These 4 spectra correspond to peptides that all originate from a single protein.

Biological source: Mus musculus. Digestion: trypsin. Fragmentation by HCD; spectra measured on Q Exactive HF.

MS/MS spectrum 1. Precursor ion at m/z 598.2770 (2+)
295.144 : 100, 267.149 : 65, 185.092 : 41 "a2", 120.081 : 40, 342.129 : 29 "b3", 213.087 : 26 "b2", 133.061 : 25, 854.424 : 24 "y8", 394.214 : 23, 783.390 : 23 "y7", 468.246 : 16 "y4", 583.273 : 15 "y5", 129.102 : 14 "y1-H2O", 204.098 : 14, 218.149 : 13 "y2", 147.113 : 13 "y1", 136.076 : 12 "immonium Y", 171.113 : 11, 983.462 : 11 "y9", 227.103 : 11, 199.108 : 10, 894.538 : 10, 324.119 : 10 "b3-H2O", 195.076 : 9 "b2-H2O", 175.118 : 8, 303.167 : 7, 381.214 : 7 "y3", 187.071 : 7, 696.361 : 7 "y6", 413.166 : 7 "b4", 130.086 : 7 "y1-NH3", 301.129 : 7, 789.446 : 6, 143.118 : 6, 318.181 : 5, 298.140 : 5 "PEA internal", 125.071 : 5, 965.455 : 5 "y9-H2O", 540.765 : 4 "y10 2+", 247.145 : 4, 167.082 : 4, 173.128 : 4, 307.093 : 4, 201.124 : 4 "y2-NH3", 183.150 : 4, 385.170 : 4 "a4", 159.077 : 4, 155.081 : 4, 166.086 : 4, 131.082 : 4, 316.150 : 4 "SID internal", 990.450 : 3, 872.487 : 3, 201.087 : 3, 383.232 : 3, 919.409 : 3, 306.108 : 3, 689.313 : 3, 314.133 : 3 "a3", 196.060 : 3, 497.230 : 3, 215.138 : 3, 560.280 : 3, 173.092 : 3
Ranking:
1. DPEASIDSYAK (0.99)

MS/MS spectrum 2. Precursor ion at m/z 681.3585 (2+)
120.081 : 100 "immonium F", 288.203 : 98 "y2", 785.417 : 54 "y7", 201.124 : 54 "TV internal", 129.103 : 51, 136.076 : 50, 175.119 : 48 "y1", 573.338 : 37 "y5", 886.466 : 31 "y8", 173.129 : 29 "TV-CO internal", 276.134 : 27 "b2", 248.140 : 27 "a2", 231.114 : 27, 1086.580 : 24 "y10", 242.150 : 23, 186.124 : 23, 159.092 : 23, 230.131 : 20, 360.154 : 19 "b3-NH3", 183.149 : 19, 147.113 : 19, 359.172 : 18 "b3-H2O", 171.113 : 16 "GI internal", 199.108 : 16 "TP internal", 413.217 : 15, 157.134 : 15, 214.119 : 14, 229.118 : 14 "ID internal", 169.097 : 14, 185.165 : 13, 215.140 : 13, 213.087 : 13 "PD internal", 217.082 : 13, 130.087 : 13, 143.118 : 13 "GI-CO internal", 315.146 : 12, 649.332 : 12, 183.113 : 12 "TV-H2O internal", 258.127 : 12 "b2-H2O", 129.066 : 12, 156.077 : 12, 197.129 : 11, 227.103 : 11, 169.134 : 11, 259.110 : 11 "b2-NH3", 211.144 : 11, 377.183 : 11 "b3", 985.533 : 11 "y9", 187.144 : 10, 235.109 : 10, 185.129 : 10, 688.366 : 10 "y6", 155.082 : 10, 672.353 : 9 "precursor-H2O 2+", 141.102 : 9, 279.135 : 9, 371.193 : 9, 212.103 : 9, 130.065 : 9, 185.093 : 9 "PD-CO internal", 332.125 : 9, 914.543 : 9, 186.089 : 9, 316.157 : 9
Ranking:
1. QFTVTPDGIDLR (0.99)

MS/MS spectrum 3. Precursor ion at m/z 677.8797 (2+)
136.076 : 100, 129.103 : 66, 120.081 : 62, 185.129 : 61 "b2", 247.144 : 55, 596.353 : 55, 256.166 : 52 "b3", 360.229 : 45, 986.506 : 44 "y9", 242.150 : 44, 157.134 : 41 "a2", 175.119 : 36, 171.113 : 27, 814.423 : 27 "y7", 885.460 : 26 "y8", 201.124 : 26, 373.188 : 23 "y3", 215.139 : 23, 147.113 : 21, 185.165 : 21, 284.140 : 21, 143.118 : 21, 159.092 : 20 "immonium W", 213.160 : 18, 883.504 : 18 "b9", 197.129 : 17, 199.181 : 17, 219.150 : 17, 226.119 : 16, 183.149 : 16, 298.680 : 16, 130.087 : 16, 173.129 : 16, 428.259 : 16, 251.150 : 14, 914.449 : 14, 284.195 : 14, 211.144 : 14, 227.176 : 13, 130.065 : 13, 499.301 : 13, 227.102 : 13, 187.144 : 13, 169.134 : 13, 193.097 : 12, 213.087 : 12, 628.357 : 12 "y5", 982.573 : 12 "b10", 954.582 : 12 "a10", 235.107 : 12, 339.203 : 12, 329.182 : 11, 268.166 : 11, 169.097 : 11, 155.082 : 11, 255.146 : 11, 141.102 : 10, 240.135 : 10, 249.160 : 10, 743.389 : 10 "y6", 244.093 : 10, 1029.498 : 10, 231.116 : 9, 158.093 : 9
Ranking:
1. LAALTAADRVPWA (0.99)

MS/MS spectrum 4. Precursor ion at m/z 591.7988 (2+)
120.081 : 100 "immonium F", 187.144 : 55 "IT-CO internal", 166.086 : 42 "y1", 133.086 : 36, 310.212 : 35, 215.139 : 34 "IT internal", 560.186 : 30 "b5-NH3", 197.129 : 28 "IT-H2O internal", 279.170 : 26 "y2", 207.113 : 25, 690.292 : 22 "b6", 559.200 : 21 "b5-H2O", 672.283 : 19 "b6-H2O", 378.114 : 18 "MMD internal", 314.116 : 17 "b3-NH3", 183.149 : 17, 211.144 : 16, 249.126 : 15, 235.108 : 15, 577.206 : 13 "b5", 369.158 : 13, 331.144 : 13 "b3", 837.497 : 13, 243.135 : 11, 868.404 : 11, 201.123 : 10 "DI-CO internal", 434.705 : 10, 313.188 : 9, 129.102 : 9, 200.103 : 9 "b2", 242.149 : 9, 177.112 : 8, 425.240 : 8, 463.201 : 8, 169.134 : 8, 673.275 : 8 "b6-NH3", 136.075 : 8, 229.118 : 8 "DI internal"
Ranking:
1. QAMMDIITLF (0.99)

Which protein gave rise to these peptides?
Carnitine O-palmitoyltransferase 1, liver isoform (Cpt1a, P97742).

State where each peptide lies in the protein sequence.
QFTVTPDGIDLR (11-22), LAALTAADRVPWA (380-392), DPEASIDSYAK (431-441), QAMMDIITLF (756-765).

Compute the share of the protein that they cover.
Coverage by residue: 46 of 773 (6%).